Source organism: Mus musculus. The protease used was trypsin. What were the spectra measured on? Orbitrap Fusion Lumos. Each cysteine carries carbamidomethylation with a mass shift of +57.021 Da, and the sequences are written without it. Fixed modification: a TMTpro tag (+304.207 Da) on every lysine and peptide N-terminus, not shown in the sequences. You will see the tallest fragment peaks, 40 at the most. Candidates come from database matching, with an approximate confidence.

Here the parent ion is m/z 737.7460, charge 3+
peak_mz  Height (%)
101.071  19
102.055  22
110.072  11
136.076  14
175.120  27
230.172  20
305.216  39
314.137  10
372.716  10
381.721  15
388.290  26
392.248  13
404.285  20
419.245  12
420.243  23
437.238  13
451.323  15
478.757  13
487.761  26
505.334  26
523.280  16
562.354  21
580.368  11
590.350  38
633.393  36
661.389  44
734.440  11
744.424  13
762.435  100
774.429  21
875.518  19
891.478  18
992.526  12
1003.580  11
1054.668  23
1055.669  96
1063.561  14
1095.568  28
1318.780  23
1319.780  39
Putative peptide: SLQELQIGTYANIAMVR (firm, 99%)
Molecular formula: C91[13C]7H164N24[15N]2O29S; Monoisotopic mass: 2210.2054 Da; Precursor error: +4.9 ppm; Intensity explained: 41%; Backbone bonds with an ion: 9 of 16; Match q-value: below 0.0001; Protein's organism: Mus musculus; Measured neutral mass: 2210.216 Da
Labelled peaks: {"immonium Q": 101.071, "immonium E": 102.055, "immonium Y": 136.076, "y1": 175.120, "tag ion": 305.216, "b1": 392.248, "b2": 505.334, "b3": 633.393, "a4": 734.440, "b4-H2O": 744.424, "b4": 762.435, "y7": 774.429, "b5": 875.518, "b6": 1003.580, "y10": 1095.568}